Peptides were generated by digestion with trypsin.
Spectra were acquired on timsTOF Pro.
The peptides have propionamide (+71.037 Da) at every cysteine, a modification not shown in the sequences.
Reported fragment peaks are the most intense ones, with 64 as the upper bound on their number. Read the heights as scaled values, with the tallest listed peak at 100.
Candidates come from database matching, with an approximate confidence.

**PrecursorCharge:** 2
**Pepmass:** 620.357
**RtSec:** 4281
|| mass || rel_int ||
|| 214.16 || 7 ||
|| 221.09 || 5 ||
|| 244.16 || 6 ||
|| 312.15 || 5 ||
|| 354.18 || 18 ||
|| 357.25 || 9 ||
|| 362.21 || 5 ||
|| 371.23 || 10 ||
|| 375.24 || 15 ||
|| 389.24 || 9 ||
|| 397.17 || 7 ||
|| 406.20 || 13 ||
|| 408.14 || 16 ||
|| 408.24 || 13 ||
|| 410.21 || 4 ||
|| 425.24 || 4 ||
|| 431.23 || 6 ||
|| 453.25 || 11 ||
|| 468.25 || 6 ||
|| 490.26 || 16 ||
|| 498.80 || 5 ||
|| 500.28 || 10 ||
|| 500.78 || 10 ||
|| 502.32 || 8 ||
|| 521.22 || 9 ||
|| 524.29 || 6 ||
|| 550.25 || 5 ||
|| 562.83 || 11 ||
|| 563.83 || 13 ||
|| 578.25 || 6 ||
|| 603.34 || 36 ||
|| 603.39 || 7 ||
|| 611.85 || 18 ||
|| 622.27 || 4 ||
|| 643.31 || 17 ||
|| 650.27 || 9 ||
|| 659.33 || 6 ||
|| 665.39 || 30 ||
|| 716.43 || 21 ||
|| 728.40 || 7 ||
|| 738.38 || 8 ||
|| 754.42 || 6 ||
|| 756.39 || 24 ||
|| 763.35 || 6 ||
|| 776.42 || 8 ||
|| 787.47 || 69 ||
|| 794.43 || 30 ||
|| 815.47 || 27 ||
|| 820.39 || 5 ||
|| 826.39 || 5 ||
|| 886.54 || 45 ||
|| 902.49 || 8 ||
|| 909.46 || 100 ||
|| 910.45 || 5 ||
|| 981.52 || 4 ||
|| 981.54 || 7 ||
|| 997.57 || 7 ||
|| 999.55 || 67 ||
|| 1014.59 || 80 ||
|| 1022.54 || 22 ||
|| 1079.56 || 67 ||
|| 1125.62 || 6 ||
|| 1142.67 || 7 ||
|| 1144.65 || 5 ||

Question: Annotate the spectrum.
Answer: y3 +SLR at 375.24; y4 +D at 490.26; y5 +L at 603.34; y6 +L at 716.43; y7 +A at 787.47; y8 +V at 886.54; y9 +Q at 1014.59; y10 +Q at 1142.67; b3 +PQQ at 354.18; b4 +V at 453.25; b5 +A at 524.29; y9-17 at 997.57; y9-18(2+) at 498.80; y10-17 at 1125.62; y10-18(2+) at 562.83; prec-17(2+) at 611.85

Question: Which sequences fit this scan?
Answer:
* PQQVALLDSLR | 99%

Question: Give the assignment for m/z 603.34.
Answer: It is y5 at m/z 603.34: the last 5 residues (LDSLR), charge 1+.

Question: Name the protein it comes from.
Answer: WD repeat and FYVE domain-containing protein 3 (WDFY3, Q8IZQ1), residues 2111 to 2121.

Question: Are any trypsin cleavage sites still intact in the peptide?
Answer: Missed sites: 0.